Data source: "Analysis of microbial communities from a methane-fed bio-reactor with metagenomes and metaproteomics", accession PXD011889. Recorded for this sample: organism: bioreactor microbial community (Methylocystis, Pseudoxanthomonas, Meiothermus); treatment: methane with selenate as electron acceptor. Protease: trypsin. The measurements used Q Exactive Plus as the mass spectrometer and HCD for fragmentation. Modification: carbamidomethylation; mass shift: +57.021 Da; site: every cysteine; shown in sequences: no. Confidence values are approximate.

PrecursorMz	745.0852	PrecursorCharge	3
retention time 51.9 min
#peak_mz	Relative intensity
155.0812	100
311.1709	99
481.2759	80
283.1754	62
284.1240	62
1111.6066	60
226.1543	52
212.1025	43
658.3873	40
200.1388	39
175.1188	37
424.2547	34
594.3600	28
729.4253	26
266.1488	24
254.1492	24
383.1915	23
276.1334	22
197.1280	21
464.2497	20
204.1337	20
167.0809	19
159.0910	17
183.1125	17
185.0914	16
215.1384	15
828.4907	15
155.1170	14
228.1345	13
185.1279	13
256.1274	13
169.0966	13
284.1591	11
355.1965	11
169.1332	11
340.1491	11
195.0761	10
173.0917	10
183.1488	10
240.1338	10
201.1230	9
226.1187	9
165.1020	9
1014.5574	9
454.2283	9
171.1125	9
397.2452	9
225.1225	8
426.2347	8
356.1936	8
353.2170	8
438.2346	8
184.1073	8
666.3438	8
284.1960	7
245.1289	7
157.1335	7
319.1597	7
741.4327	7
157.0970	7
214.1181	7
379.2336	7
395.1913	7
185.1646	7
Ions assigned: 175.1188: y1; 658.3873: y6; 729.4253: y7; 828.4907: y8; 1014.5574: y10; 1111.6066: y11; 155.0812: b1; 212.1025: b2; 311.1709: b3; 424.2547: b4; 481.2759: b5; 594.3600: b6; 741.4327: b7; 195.0761: b2-17; 464.2497: b5-17; 184.1073: a2; 283.1754: a3; 157.0970: internal GV; 167.0809: internal PS-18; 169.0966: internal AP; 169.1332: internal VP-28; 171.1125: internal IG; 183.1125: internal SL-18; 185.0914: internal PS; 197.1280: internal VP; 201.1230: internal SL; 226.1187: internal QP; 254.1492: internal PGV; 256.1274: internal APS; 276.1334: internal FQ; 284.1240: internal PGE; 284.1960: internal IGL; 355.1965: internal VAPS; 383.1915: internal VPGE; 454.2283: internal PGEVA
Proposed peptide: (+26)-QGVIGLFQPGVPGEVAPSLSVR
Posterior probability: 90%
Not ruled out: none
Precursor error: +3.2 ppm
Explained intensity: 72%
Cleavages seen: 13 of 21
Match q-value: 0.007
Source protein: Type 2A encapsulin shell protein SrpI-like domain-containing protein (LMG27198_24460, A0A9W6GV50)
Protein positions: 247-268
Measured neutral mass: 2232.234 Da
Order not fixed by the main ion series: Q8-V11, G13-E14, P17-V21